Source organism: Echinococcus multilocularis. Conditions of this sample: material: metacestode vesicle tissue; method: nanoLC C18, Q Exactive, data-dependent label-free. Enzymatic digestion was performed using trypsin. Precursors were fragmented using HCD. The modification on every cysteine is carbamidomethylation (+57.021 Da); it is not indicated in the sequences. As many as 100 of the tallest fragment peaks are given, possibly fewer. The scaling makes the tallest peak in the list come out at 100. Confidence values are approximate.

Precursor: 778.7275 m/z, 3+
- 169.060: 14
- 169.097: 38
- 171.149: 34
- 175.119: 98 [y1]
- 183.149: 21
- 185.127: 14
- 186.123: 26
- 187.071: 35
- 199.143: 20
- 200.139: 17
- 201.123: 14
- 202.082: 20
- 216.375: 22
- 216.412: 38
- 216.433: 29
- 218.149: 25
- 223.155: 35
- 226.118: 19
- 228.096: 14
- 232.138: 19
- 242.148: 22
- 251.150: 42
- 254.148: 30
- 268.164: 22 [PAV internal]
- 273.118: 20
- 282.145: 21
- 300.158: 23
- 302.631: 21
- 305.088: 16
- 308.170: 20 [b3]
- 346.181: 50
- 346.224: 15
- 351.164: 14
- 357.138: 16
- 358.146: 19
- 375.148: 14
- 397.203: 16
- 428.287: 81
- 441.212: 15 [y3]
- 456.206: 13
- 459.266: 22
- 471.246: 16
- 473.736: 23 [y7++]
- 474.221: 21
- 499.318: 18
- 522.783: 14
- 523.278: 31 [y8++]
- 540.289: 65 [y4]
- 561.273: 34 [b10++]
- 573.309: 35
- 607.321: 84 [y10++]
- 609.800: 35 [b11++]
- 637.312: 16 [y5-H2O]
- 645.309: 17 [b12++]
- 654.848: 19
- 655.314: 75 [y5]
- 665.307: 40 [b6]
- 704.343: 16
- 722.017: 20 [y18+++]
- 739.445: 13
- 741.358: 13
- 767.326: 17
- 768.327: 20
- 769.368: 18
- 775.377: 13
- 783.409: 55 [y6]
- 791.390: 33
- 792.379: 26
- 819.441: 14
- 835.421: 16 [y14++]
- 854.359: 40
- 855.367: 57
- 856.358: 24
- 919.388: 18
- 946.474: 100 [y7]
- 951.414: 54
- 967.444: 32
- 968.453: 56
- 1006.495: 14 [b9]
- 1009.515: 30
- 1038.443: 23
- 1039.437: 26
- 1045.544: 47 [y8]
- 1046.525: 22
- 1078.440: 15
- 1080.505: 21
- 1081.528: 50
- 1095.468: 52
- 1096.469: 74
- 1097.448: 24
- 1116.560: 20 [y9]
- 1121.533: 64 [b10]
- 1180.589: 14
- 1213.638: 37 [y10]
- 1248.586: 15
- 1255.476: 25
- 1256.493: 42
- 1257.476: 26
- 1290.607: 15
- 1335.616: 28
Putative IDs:
1) IGHGYHILDDPAVYKDVHER	99%
Mods: none; Calculated mass: 2333.1553 Da; Matched intensity: 32%; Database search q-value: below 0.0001; Source protein: Adenosine deaminase (EmuJ_000536400, A0A068Y7C2); Position in protein: 224-243; Species: Echinococcus multilocularis; Stretches of unproven order: I1-G2, G4-H6, I7-D9, H18-E19